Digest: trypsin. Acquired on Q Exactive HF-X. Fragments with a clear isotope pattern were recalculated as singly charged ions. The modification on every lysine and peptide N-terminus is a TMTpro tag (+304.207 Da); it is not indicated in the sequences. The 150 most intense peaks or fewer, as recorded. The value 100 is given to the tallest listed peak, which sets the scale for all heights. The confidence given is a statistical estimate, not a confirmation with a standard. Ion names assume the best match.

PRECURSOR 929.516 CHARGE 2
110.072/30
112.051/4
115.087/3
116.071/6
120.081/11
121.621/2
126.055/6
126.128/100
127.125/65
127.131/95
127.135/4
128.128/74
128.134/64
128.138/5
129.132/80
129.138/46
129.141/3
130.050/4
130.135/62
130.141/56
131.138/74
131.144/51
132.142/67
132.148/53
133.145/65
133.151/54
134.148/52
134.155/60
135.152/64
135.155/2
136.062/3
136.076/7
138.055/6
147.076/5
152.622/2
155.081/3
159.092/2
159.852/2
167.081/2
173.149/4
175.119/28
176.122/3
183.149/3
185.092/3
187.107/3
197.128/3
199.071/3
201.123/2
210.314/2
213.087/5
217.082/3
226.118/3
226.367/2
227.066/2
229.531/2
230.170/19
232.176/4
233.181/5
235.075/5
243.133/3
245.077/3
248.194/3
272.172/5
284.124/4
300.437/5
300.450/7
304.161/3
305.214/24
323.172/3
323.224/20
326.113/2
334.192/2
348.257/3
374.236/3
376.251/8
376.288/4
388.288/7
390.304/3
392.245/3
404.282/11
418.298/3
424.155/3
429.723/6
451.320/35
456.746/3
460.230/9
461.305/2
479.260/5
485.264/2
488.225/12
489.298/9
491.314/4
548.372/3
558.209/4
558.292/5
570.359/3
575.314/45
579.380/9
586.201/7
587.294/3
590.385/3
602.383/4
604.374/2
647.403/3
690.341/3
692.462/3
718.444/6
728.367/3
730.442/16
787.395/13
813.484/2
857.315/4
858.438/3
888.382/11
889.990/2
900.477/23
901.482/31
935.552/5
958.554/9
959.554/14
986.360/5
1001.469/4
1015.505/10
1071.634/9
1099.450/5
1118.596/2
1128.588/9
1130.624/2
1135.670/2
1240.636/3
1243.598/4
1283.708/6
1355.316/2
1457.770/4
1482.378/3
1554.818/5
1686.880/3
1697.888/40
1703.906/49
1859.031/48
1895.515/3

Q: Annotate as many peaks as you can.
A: {"175.12": "y1 +R", "304.16": "y2 +E", "575.31": "y5 +ALS", "690.34": "y6 +D", "787.40": "y7 +P", "900.48": "y8 +I", "1015.51": "y9 +D", "1128.59": "y10 +I", "489.30": "b2 +PS", "602.38": "b3 +L", "730.44": "b4 +Q", "958.55": "b6 +ID", "1071.63": "b7 +I", "1283.71": "b9 +PD", "558.29": "y5-NH3", "461.31": "a2", "284.12": "int PDA", "305.21": "cleaved tag", "126.13": "reporter ion", "127.13": "reporter ion", "127.13": "reporter ion", "127.14": "reporter ion", "128.13": "reporter ion", "128.13": "reporter ion", "128.14": "reporter ion", "129.13": "reporter ion", "129.14": "reporter ion", "129.14": "reporter ion", "130.14": "reporter ion", "130.14": "reporter ion", "131.14": "reporter ion", "131.14": "reporter ion", "132.14": "reporter ion", "132.15": "reporter ion", "133.15": "reporter ion", "133.15": "reporter ion", "134.15": "reporter ion", "134.16": "reporter ion", "135.15": "reporter ion", "135.16": "reporter ion", "176.12": "y1 isotope"}

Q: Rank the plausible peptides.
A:
  PSLQIDIPDALSER (0.98)

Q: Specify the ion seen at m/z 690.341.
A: mz=690.341; ion=y6; description=the last 6 residues (DALSER), charge 1+